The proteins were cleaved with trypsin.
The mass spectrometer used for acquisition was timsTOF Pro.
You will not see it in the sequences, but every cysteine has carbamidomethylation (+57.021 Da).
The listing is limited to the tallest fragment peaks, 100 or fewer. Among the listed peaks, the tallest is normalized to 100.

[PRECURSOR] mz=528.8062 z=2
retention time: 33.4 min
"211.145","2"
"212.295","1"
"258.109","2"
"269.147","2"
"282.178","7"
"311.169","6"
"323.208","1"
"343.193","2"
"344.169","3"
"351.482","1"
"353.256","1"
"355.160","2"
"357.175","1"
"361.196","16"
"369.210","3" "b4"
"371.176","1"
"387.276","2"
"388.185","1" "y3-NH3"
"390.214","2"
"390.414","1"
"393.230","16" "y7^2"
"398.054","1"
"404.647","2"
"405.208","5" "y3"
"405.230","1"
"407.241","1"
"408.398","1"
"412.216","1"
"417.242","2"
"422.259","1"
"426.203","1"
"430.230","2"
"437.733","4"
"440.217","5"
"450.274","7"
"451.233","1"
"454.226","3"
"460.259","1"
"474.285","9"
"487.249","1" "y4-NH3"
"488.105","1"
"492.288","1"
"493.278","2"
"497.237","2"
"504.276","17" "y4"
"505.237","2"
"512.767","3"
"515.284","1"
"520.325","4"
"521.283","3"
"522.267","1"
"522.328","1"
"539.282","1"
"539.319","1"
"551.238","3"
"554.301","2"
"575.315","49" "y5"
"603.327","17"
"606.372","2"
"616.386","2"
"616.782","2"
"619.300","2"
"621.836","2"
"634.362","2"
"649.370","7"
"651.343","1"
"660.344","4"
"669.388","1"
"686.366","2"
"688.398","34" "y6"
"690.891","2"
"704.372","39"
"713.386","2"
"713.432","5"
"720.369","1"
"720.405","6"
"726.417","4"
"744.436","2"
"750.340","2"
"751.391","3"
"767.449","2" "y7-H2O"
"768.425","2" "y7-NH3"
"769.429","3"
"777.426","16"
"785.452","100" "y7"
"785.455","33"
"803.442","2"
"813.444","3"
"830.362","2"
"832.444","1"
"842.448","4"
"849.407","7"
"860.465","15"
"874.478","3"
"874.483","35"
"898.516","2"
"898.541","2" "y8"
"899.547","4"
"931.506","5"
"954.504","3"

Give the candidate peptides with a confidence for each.
SALPLAVTER 99%
Likely co-fragmented peptide: LAPGAEVFVR, charge 2, m/z 529.80; its peaks: y4 520.33, b6 539.28, y5 649.37, y6 720.41, y7 777.43, y8 874.48